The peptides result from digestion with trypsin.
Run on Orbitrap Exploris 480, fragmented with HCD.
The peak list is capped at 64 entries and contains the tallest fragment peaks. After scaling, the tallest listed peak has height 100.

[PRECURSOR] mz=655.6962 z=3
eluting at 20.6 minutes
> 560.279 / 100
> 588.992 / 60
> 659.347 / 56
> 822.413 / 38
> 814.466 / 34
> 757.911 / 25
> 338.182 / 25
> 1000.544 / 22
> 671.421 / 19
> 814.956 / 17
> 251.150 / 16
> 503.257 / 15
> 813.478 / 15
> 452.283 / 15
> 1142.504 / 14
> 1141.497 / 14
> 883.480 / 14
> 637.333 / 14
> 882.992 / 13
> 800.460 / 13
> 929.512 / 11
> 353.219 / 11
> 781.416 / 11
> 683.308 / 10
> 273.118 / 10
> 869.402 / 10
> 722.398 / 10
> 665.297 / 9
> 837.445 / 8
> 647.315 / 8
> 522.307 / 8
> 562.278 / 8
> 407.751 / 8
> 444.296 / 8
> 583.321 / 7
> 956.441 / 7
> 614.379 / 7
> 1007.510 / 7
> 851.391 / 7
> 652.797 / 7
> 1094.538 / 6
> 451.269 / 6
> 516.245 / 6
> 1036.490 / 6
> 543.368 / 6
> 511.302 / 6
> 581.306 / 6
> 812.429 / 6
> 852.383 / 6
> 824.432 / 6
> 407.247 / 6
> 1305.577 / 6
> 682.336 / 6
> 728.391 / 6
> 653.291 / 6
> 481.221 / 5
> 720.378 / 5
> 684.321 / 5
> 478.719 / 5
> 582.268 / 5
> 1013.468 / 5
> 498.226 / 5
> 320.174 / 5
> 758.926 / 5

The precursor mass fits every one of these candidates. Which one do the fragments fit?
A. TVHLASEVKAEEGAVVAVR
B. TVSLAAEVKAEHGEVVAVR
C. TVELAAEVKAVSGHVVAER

A = TVHLASEVKAEEGAVVAVR.

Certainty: near certain, 99%
Interpreted peaks:
320.174,b3-H2O
338.182,b3
444.296,y4
451.269,b4
522.307,b5
543.368,y5
583.321,b11++
588.992,y17+++
671.421,y7
720.378,b7-H2O
722.398,y14++
757.911,y15++
800.460,y8
814.466,y16++
837.445,b8
882.992,y17++
929.512,y9
1000.544,y10
Looks chimeric with: NAHSATTWSGQYVGGAEAR, 3+, precursor 654.97. Ions: b5 481.221, y5 503.257, y6 560.279, b6 582.268, y7 659.347, y8 822.413